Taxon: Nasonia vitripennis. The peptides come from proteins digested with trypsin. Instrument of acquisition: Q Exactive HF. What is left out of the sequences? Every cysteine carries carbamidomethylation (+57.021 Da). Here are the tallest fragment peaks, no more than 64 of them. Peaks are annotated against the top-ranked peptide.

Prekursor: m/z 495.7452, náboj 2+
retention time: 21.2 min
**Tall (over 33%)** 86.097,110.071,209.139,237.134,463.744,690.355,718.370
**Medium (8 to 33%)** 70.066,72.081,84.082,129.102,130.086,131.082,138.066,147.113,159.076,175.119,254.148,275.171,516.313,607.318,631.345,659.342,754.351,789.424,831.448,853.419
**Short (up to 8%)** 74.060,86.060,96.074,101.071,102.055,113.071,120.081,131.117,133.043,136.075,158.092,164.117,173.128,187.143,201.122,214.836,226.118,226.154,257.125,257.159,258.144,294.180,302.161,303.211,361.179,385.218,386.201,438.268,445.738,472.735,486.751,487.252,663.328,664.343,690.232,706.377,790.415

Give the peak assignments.
- y1+ +R, 175.119
- y3+ +GE, 361.179
- y5+ +FV, 607.318
- y6+ +M[+15.9949], 754.351
- y7+ +V, 853.419
- b2+ +HV, 237.134
- y1-NH3+, 158.092
- y6-CH4SO+, 690.355
- y7-CH4SO+, 789.424
- a2+, 209.139
- parent-CH4SO++, 463.744
- imm. V, 72.081
- imm. E, 102.055
- imm. H, 110.071
- imm. F, 120.081

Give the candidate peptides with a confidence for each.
{"HVM[+15.9949]FVGER": 0.99}

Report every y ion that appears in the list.
y1, y3, y5, y6 and y7.

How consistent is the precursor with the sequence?
Computed m/z 495.7449, giving +0.6 ppm error.

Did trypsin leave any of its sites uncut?
The peptide contains none.